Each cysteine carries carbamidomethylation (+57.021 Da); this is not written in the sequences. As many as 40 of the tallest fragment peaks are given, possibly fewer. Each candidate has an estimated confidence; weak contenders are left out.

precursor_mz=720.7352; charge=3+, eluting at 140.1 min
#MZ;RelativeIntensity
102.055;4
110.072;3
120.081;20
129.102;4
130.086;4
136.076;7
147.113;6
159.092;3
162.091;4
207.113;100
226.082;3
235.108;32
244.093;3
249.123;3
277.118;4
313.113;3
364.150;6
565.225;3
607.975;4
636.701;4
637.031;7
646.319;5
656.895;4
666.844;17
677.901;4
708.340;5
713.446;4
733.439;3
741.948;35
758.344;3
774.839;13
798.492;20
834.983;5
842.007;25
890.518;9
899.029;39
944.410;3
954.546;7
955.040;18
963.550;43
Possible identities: {"SFENSLGINVPRSRFLPVK": 0.90}
Calculated mass: 2159.1851 Da
Intensity explained: 81%
Cleavages seen: 7 of 18
From protein: UTP--glucose-1-phosphate uridylyltransferase (UGP2, Q16851)
Protein's organism: Homo sapiens
Observed mass: 2159.184 Da
Stretches of unproven order: S1-F2, G7-I8, N9-V18
Fragment matches: 147.11 y1 | 656.90 y11^2 | 741.95 y13^2 | 798.49 y14^2 | 842.01 y15^2 | 899.03 y16^2 | 963.55 y17^2 | 235.11 b2 | 364.15 b3 | 565.23 b5 | 129.10 y1-H2O | 130.09 y1-NH3 | 733.44 y13-NH3^2 | 890.52 y16-NH3^2 | 954.55 y17-H2O^2 | 955.04 y17-NH3^2 | 207.11 a2 | 226.08 EN-H2O internal | 244.09 EN internal | 249.12 FE-CO internal | 277.12 FE internal | 102.06 imm E | 120.08 imm F

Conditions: Taxon: Homo sapiens. Proteins were digested with trypsin. The spectra were recorded with HCD fragmentation.